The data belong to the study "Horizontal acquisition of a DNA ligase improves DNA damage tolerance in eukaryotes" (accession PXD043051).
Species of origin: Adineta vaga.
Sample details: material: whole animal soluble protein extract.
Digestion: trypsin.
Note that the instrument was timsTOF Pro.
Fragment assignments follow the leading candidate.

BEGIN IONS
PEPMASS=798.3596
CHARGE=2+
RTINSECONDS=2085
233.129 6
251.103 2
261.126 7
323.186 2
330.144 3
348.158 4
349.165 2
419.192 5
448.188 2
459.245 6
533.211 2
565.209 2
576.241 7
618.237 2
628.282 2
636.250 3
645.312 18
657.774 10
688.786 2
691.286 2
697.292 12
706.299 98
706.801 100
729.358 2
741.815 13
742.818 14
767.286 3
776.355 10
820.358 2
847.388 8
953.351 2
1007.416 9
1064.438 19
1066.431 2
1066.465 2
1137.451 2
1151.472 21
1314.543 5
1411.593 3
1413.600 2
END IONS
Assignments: 233.129 internal PY-CO, 251.103 internal YS, 261.126 internal PY, 330.144 internal PYS-H2O, 348.158 internal PYS, 419.192 internal APYS, 459.245 y3, 565.209 internal PYSGC[Carbamidomethyl], 576.241 y10 2+, 628.282 y5-NH3, 645.312 y5, 657.774 y11 2+, 697.292 y12-H2O 2+, 706.299 y12 2+, 706.801 y12 2+ M+1, 741.815 y13 2+, 776.355 y6, 820.358 b8, 847.388 y7, 1007.416 y8, 1064.438 y9, 1137.451 b11, 1151.472 y10, 1314.543 y11, 1411.593 y12
Best candidate: LAPYSGC[Carbamidomethyl]AMGEHFR
Confidence: 0.99
Other possibilities: none in contention
Bonds covered: 10 of 13
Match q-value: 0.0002
Measured neutral mass: 1594.705 Da
Peptide ends: one end was not made by the enzyme
Order not fixed by the main ion series: G10-E11, H12-R14